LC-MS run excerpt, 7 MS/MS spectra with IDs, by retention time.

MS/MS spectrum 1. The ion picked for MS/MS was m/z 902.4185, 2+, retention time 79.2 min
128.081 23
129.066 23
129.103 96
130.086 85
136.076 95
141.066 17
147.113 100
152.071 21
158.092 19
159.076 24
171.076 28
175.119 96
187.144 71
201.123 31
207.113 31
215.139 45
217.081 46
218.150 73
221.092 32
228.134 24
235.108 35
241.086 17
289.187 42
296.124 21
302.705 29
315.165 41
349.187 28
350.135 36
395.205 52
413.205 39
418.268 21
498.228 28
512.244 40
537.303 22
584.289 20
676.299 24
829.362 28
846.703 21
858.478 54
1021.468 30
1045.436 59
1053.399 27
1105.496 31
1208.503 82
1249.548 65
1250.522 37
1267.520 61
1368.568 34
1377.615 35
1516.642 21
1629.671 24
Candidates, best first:
#1 TIDENRYEMDTFAAK, probability 99%
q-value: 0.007
What each peak is:
128.081 23 unknown
129.066 23 unknown
129.103 96 y1-H2O
130.086 85 y1-NH3
136.076 95 Imm-Y
141.066 17 unknown
147.113 100 y1
152.071 21 unknown
158.092 19 unknown
159.076 24 unknown
171.076 28 unknown
175.119 96 unknown
187.144 71 a2
201.123 31 y2-NH3
207.113 31 unknown
215.139 45 b2
217.081 46 unknown
218.150 73 y2
221.092 32 unknown
228.134 24 unknown
235.108 35 unknown
241.086 17 unknown
289.187 42 y3
296.124 21 unknown
302.705 29 unknown
315.165 41 unknown
349.187 28 unknown
350.135 36 unknown
395.205 52 unknown
413.205 39 unknown
418.268 21 unknown
498.228 28 unknown
512.244 40 unknown
537.303 22 y5
584.289 20 unknown
676.299 24 unknown
829.362 28 b14^2
846.703 21 unknown
858.478 54 unknown
1021.468 30 b8
1045.436 59 unknown
1053.399 27 unknown
1105.496 31 unknown
1208.503 82 unknown
1249.548 65 unknown
1250.522 37 unknown
1267.520 61 b10
1368.568 34 b11
1377.615 35 unknown
1516.642 21 unknown
1629.671 24 unknown

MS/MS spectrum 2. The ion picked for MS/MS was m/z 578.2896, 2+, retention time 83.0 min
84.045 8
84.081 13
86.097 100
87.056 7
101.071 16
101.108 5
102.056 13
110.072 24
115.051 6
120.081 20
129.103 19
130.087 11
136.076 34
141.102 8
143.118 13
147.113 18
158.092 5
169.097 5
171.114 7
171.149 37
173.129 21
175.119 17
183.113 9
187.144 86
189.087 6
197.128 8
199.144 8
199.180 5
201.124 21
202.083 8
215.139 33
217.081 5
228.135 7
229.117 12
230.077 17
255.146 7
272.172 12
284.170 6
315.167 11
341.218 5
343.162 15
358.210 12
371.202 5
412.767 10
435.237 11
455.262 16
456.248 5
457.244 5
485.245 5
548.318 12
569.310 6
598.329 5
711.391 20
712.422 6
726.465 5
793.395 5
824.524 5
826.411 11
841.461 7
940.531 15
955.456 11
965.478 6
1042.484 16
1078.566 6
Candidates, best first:
#1 LSEDYLYPR, probability 99%
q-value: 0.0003
What each peak is:
84.045 8 Imm-E-H2O
84.081 13 unknown
86.097 100 Imm-L/I
87.056 7 unknown
101.071 16 unknown
101.108 5 unknown
102.056 13 Imm-E
110.072 24 unknown
115.051 6 unknown
120.081 20 unknown
129.103 19 unknown
130.087 11 unknown
136.076 34 Imm-Y
141.102 8 unknown
143.118 13 unknown
147.113 18 unknown
158.092 5 y1-NH3
169.097 5 unknown
171.114 7 unknown
171.149 37 unknown
173.129 21 a2
175.119 17 y1
183.113 9 b2-H2O
187.144 86 unknown
189.087 6 unknown
197.128 8 unknown
199.144 8 unknown
199.180 5 unknown
201.124 21 b2
202.083 8 unknown
215.139 33 unknown
217.081 5 unknown
228.135 7 unknown
229.117 12 unknown
230.077 17 unknown
255.146 7 y2-NH3
272.172 12 y2
284.170 6 unknown
315.167 11 unknown
341.218 5 unknown
343.162 15 unknown
358.210 12 unknown
371.202 5 unknown
412.767 10 unknown
435.237 11 y3
455.262 16 unknown
456.248 5 unknown
457.244 5 unknown
485.245 5 unknown
548.318 12 y4
569.310 6 unknown
598.329 5 unknown
711.391 20 y5
712.422 6 unknown
726.465 5 unknown
793.395 5 unknown
824.524 5 unknown
826.411 11 y6
841.461 7 unknown
940.531 15 unknown
955.456 11 y7
965.478 6 unknown
1042.484 16 y8
1078.566 6 unknown

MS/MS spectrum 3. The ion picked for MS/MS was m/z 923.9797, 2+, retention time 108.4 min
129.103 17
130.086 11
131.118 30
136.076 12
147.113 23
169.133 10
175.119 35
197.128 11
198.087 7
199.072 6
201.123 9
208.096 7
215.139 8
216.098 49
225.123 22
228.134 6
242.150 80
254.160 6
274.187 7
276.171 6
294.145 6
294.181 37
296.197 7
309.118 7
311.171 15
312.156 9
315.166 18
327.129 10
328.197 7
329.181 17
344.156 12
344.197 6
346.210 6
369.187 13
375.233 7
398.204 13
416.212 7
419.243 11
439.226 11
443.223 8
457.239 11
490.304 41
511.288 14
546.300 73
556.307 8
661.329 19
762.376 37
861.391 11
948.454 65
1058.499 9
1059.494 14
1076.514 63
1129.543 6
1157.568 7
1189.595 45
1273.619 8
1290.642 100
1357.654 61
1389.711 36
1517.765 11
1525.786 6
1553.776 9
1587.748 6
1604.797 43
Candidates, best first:
#1 LQSQVTLQWTDGNTVR picked at isotope +1, probability 90%
What each peak is:
129.103 17 unknown
130.086 11 unknown
131.118 30 unknown
136.076 12 unknown
147.113 23 unknown
169.133 10 unknown
175.119 35 y1
197.128 11 internal-TL-H2O
198.087 7 internal-QS-H2O
199.072 6 unknown
201.123 9 internal-VT
208.096 7 unknown
215.139 8 internal-TL
216.098 49 internal-QS
225.123 22 b2-NH3
228.134 6 internal-QV
242.150 80 b2
254.160 6 unknown
274.187 7 y2
276.171 6 unknown
294.145 6 unknown
294.181 37 unknown
296.197 7 unknown
309.118 7 unknown
311.171 15 b3-H2O
312.156 9 b3-NH3
315.166 18 internal-SQV
327.129 10 unknown
328.197 7 unknown
329.181 17 b3
344.156 12 internal-QSQ
344.197 6 unknown
346.210 6 unknown
369.187 13 unknown
375.233 7 y3
398.204 13 unknown
416.212 7 internal-SQVT
419.243 11 unknown
439.226 11 b4-H2O
443.223 8 internal-QSQV
457.239 11 b4
490.304 41 unknown
511.288 14 unknown
546.300 73 y5
556.307 8 b5
661.329 19 y6
762.376 37 y7
861.391 11 unknown
948.454 65 y8
1058.499 9 y9-H2O
1059.494 14 y9-NH3
1076.514 63 y9
1129.543 6 unknown
1157.568 7 unknown
1189.595 45 y10
1273.619 8 y11-NH3
1290.642 100 y11
1357.654 61 b12
1389.711 36 y12
1517.765 11 y13
1525.786 6 unknown
1553.776 9 unknown
1587.748 6 unknown
1604.797 43 y14

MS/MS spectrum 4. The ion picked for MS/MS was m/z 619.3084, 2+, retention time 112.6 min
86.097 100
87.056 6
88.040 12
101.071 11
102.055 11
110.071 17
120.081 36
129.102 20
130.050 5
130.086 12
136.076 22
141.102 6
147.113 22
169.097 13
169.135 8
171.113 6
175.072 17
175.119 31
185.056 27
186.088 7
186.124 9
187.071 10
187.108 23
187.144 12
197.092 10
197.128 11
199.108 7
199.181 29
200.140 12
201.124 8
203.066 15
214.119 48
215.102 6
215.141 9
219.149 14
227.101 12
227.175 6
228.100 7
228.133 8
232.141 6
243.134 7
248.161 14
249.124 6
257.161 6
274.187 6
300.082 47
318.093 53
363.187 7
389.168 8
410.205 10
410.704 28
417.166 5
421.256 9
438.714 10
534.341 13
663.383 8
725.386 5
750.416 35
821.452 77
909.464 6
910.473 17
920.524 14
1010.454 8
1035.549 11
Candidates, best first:
#1 DSDVASELFVR, probability 99%
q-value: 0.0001
What each peak is:
86.097 100 Imm-L/I
87.056 6 unknown
88.040 12 a1
101.071 11 unknown
102.055 11 Imm-E
110.071 17 unknown
120.081 36 Imm-F
129.102 20 unknown
130.050 5 unknown
130.086 12 unknown
136.076 22 unknown
141.102 6 unknown
147.113 22 unknown
169.097 13 unknown
169.135 8 unknown
171.113 6 internal-VA
175.072 17 a2
175.119 31 y1
185.056 27 b2-H2O
186.088 7 unknown
186.124 9 unknown
187.071 10 unknown
187.108 23 internal-DV-CO
187.144 12 unknown
197.092 10 unknown
197.128 11 unknown
199.108 7 unknown
199.181 29 unknown
200.140 12 unknown
201.124 8 unknown
203.066 15 b2
214.119 48 unknown
215.102 6 internal-DV
215.141 9 internal-EL-CO
219.149 14 unknown
227.101 12 unknown
227.175 6 unknown
228.100 7 unknown
228.133 8 unknown
232.141 6 unknown
243.134 7 internal-EL
248.161 14 unknown
249.124 6 unknown
257.161 6 y2-NH3
274.187 6 y2
300.082 47 b3-H2O
318.093 53 b3
363.187 7 unknown
389.168 8 a4
410.205 10 unknown
410.704 28 unknown
417.166 5 b4
421.256 9 y3
438.714 10 unknown
534.341 13 y4
663.383 8 y5
725.386 5 unknown
750.416 35 y6
821.452 77 y7
909.464 6 unknown
910.473 17 unknown
920.524 14 y8
1010.454 8 unknown
1035.549 11 y9

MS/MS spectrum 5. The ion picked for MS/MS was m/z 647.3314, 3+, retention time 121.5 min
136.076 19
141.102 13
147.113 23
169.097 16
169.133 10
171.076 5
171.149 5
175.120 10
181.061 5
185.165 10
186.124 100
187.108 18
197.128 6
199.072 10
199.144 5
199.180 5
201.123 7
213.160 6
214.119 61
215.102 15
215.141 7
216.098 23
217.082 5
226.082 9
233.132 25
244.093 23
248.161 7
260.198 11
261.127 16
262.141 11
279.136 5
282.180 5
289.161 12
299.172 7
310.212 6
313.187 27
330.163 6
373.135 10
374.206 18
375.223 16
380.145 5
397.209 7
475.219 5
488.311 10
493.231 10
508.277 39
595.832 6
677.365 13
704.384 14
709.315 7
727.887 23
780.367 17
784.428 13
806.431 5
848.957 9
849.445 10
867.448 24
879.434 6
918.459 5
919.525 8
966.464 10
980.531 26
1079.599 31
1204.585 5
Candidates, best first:
#1 NEELTYLRPDSFTNLK, probability 90%
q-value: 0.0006
What each peak is:
136.076 19 Imm-Y
141.102 13 unknown
147.113 23 y1
169.097 16 unknown
169.133 10 unknown
171.076 5 unknown
171.149 5 unknown
175.120 10 unknown
181.061 5 unknown
185.165 10 unknown
186.124 100 unknown
187.108 18 unknown
197.128 6 unknown
199.072 10 unknown
199.144 5 unknown
199.180 5 unknown
201.123 7 unknown
213.160 6 unknown
214.119 61 unknown
215.102 15 unknown
215.141 7 unknown
216.098 23 a2
217.082 5 unknown
226.082 9 b2-H2O
233.132 25 unknown
244.093 23 b2
248.161 7 unknown
260.198 11 y2
261.127 16 unknown
262.141 11 unknown
279.136 5 unknown
282.180 5 unknown
289.161 12 unknown
299.172 7 unknown
310.212 6 unknown
313.187 27 unknown
330.163 6 unknown
373.135 10 b3
374.206 18 unknown
375.223 16 unknown
380.145 5 unknown
397.209 7 unknown
475.219 5 unknown
488.311 10 unknown
493.231 10 unknown
508.277 39 unknown
595.832 6 y10^2
677.365 13 y11^2
704.384 14 unknown
709.315 7 unknown
727.887 23 y12^2
780.367 17 unknown
784.428 13 y13^2
806.431 5 unknown
848.957 9 y14^2
849.445 10 unknown
867.448 24 unknown
879.434 6 unknown
918.459 5 unknown
919.525 8 unknown
966.464 10 unknown
980.531 26 unknown
1079.599 31 unknown
1204.585 5 unknown

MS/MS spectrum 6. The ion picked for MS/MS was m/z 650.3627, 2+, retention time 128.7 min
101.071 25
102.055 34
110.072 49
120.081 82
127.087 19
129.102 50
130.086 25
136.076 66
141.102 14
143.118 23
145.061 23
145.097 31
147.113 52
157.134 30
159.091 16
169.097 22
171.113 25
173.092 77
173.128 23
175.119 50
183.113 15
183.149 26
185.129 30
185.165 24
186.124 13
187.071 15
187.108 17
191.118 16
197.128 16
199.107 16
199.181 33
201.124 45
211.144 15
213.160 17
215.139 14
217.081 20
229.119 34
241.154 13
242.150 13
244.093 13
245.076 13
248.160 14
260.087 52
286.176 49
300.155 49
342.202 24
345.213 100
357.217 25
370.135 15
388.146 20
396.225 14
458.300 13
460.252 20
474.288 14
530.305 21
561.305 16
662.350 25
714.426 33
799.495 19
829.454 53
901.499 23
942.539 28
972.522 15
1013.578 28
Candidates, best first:
#1 SGDAGIVELIPTK, probability 90%
What each peak is:
101.071 25 unknown
102.055 34 Imm-E
110.072 49 unknown
120.081 82 unknown
127.087 19 unknown
129.102 50 y1-H2O
130.086 25 y1-NH3
136.076 66 unknown
141.102 14 unknown
143.118 23 unknown
145.061 23 b2
145.097 31 unknown
147.113 52 y1
157.134 30 unknown
159.091 16 unknown
169.097 22 unknown
171.113 25 unknown
173.092 77 unknown
173.128 23 unknown
175.119 50 unknown
183.113 15 unknown
183.149 26 unknown
185.129 30 unknown
185.165 24 unknown
186.124 13 unknown
187.071 15 unknown
187.108 17 unknown
191.118 16 unknown
197.128 16 unknown
199.107 16 unknown
199.181 33 unknown
201.124 45 unknown
211.144 15 unknown
213.160 17 unknown
215.139 14 unknown
217.081 20 unknown
229.119 34 unknown
241.154 13 unknown
242.150 13 unknown
244.093 13 unknown
245.076 13 unknown
248.160 14 y2
260.087 52 b3
286.176 49 unknown
300.155 49 unknown
342.202 24 y6-NH3^2
345.213 100 y3
357.217 25 unknown
370.135 15 b5-H2O
388.146 20 b5
396.225 14 unknown
458.300 13 y4
460.252 20 unknown
474.288 14 unknown
530.305 21 unknown
561.305 16 unknown
662.350 25 unknown
714.426 33 unknown
799.495 19 y7
829.454 53 unknown
901.499 23 unknown
942.539 28 unknown
972.522 15 unknown
1013.578 28 unknown

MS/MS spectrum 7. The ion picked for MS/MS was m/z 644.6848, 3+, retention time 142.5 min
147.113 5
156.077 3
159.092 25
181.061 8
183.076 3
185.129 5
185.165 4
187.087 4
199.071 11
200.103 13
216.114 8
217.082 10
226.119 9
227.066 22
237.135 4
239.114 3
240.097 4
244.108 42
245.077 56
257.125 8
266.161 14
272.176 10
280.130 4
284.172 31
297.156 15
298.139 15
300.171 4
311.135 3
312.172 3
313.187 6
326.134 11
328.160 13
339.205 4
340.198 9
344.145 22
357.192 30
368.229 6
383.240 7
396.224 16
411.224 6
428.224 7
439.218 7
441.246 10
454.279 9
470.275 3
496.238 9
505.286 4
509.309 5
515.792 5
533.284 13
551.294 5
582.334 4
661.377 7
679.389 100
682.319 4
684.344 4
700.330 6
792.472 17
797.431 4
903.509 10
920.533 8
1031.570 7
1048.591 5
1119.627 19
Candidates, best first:
#1 EDVLGWIAQQIPQAVHK, probability 99%
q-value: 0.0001
What each peak is:
147.113 5 y1
156.077 3 unknown
159.092 25 Imm-W
181.061 8 unknown
183.076 3 unknown
185.129 5 internal-IA
185.165 4 unknown
187.087 4 unknown
199.071 11 unknown
200.103 13 internal-AQ
216.114 8 internal-GW-CO
217.082 10 a2
226.119 9 internal-PQ
227.066 22 b2-H2O
237.135 4 internal-VH
239.114 3 unknown
240.097 4 unknown
244.108 42 internal-GW
245.077 56 b2
257.125 8 internal-QQ
266.161 14 y2-H2O
272.176 10 internal-WI-CO
280.130 4 unknown
284.172 31 y2
297.156 15 internal-PQA
298.139 15 unknown
300.171 4 internal-WI
311.135 3 unknown
312.172 3 unknown
313.187 6 internal-IAQ
326.134 11 b3-H2O
328.160 13 internal-AQQ
339.205 4 internal-QIP
340.198 9 y6^2
344.145 22 b3
357.192 30 internal-LGW
368.229 6 unknown
383.240 7 y3
396.224 16 internal-PQAV
411.224 6 unknown
428.224 7 unknown
439.218 7 b4-H2O
441.246 10 internal-IAQQ
454.279 9 y4
470.275 3 internal-LGWI
496.238 9 b5-H2O
505.286 4 unknown
509.309 5 unknown
515.792 5 unknown
533.284 13 internal-PQAVH
551.294 5 unknown
582.334 4 y5
661.377 7 unknown
679.389 100 y6
682.319 4 b6-H2O
684.344 4 unknown
700.330 6 b6
792.472 17 y7
797.431 4 unknown
903.509 10 y8-NH3
920.533 8 y8
1031.570 7 y9-NH3
1048.591 5 y9
1119.627 19 y10

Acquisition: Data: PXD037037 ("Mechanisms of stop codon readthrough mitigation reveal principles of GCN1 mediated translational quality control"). Species in the dataset: Caenorhabditis elegans and Homo sapiens. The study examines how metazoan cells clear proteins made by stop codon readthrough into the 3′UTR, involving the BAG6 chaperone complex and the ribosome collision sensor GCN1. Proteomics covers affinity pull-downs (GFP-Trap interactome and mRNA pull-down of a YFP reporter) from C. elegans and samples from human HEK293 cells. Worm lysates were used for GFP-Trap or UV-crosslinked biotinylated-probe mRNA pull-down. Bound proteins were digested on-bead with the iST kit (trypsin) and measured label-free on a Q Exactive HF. Protease: trypsin. Note that the data were acquired on Q Exactive HF with HCD fragmentation.